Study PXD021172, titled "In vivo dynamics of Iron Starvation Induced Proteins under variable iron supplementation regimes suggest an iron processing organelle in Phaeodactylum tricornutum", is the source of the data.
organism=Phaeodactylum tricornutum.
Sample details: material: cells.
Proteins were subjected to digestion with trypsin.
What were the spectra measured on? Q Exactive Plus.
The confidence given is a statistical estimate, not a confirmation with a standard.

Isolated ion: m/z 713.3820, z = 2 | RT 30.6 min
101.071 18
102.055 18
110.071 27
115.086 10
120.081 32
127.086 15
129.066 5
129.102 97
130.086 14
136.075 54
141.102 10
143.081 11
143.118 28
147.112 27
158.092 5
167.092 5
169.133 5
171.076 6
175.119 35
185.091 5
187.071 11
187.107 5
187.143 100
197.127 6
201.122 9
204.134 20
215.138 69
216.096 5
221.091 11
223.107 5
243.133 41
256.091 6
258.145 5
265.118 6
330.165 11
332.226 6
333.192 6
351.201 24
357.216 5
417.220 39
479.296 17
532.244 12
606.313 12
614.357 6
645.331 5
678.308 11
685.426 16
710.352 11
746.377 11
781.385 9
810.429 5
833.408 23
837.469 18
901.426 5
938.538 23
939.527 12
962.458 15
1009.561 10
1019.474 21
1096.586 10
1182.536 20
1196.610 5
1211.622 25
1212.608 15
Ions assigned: {"147.112": "y1", "332.226": "y3", "479.296": "y4", "837.469": "y8", "938.538": "y9", "1009.561": "y10", "1096.586": "y11", "1211.622": "y12", "606.313": "y12^2+", "215.138": "b2", "330.165": "b3", "129.102": "y1-H2O", "130.086": "y1-NH3", "197.127": "b2-H2O", "187.143": "a2", "333.192": "int FGK", "120.081": "F immonium"}
Likeliest peptide: TLDSATSTGIFGKK, 99%
Modifications: none
Molecular formula: C62H104N16O22
Calculated monoisotopic mass: 1424.7511 Da
Explained intensity: 42%
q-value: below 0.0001
From protein: Uncharacterized protein (PHATR_46917, B5Y470)
Location: 147-160